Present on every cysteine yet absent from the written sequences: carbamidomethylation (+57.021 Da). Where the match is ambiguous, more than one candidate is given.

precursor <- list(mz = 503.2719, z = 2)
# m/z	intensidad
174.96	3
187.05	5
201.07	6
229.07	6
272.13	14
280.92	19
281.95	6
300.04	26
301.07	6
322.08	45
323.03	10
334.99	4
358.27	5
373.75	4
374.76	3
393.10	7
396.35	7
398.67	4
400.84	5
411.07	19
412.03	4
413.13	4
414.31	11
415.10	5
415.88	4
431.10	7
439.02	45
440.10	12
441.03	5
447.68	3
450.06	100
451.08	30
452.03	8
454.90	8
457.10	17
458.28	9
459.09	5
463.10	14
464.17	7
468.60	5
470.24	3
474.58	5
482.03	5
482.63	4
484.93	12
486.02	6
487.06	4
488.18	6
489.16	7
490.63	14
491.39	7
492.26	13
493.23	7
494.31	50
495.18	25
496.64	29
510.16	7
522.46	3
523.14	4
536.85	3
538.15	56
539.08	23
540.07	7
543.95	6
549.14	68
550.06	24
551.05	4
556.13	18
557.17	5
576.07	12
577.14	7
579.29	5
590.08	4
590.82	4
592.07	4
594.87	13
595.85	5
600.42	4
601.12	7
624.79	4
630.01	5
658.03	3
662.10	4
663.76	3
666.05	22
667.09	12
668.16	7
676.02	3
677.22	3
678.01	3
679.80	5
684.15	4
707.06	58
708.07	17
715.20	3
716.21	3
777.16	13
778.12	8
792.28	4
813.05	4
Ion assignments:
| m/z | ion |
|---|---|
| 174.96 | y1 |
| 322.08 | y2 |
| 393.10 | y3 |
| 450.06 | y4 |
| 549.14 | y5 |
| 777.16 | y7 |
| 229.07 | b2 |
| 457.10 | b4 |
| 556.13 | b5 |
| 684.15 | b7 |
| 538.15 | b5-H2O |
| 201.07 | a2 |
| 439.02 | b4-H2O or y8++ |
| 494.31 | prec-H2O++ |
| 451.08 | y4 13C |
| 539.08 | b5-H2O 13C |
| 550.06 | y5 13C |
| 557.17 | b5 13C |
| 778.12 | y7 13C |
Candidate sequences:
#1 EVDIVGAFR [very high, 99%]
Modified residues: none | Elemental formula: C45H72N12O14 | Calculated mass: 1004.5291 Da | Precursor mass error: +0.2 ppm | Matched intensity: 45% | Bonds covered: 6 of 8 | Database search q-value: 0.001

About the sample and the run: Peptides were generated by digestion with trypsin. Fragment ions were generated by CID. Fragment tolerance: 0.5 m/z.